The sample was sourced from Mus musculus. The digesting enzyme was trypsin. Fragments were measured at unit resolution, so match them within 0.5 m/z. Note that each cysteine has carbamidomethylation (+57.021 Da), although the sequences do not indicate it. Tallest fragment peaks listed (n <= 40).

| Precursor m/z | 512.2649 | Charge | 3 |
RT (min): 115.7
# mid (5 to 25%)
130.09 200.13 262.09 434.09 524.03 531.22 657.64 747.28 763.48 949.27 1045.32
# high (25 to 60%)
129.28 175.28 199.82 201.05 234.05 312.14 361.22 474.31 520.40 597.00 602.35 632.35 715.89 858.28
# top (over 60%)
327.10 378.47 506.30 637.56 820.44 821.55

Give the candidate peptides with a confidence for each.
NFDIPKGMTGIWR, 99%

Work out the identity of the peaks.
175.28 (y1 +R), 361.22 (y2 +W), 474.31 (y3 +I), 632.35 (y5 +TG), 763.48 (y6 +M), 820.44 (y7 +G), 637.56 (y11++), 262.09 (b2 +NF), 234.05 (a2), 531.22 (b10++ or y4), 506.30 (prec-H2O+++)

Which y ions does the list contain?
y1, y2, y3, y5, y6, y7 and y11.

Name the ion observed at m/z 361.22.
Peak m/z 361.22 -> y2: the last 2 residues (WR), charge 1+.